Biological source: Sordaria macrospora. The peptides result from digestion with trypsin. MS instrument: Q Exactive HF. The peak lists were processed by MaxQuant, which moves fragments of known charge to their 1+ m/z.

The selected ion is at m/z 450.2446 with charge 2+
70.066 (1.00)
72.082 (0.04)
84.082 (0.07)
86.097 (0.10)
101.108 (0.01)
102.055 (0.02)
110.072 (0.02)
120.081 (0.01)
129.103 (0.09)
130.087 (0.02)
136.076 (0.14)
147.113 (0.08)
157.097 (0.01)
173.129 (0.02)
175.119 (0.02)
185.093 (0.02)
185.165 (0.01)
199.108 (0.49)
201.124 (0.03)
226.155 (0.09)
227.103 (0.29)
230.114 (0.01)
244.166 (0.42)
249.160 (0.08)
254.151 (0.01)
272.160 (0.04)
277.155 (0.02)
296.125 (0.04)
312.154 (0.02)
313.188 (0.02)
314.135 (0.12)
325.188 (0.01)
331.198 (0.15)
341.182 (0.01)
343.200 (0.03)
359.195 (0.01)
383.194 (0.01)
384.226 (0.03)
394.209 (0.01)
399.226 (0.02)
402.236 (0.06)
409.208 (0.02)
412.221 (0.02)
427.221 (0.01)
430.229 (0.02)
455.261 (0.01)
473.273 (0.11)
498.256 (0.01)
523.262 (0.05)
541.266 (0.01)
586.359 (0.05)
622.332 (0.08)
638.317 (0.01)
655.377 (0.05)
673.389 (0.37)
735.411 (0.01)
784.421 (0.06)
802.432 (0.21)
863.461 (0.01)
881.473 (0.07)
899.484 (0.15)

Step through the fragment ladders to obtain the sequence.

With a charge of 2+, the precursor at m/z 450.2446 amounts to 898.475 Da as a neutral molecule.

y series | from C-terminus | start H2O + H+ (19.018):
y1 147.113: +128.095 = K
y2 244.166: +97.053 = P
y3 331.198: +87.032 = S
y4 402.236: +71.038 = A
y5 473.273: +71.037 = A
y6 586.359: +113.086 = L/I
y7 673.389: +87.030 = S
y8 802.432: +129.043 = E
From the end of the y ladder to the whole peptide (MH+): 97.05 = P

In the b series, reading runs from the N-terminus and begins at a proton (1.007):
b2 227.103: +226.096 = a mass that would fit E + P
b3 314.135: +87.032 = S
b4 427.221: +113.086 = L/I
b5 498.256: +71.035 = A

Calculated mass 898.476 Da; matched peptide PESLAASPK. Caveat: nothing in these steps tells L from I.

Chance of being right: 99%
What each peak is: 147.113 (y1), 244.166 (y2), 331.198 (y3), 402.236 (y4), 473.273 (y5), 586.359 (y6), 673.389 (y7), 802.432 (y8), 227.103 (b2), 314.135 (b3), 427.221 (b4), 498.256 (b5), 129.103 (y1-H2O), 130.087 (y1-NH3), 226.155 (y2-H2O), 313.188 (y3-H2O), 384.226 (y4-H2O), 455.261 (y5-H2O), 655.377 (y7-H2O), 784.421 (y8-H2O), 296.125 (b3-H2O), 409.208 (b4-H2O), 638.317 (b7-H2O), 199.108 (a2), 399.226 (a4), 899.484 (p), 157.097 (internal SP-CO), 173.129 (internal SL-CO), 185.093 (internal SP), 201.124 (internal SL), 230.114 (internal AAS), 254.151 (internal SLA-H2O), 272.160 (internal SLA), 343.200 (internal SLAA), 70.066 (immonium P), 84.082 (immonium K-NH3), 86.097 (immonium L/I), 101.108 (immonium K), 102.055 (immonium E)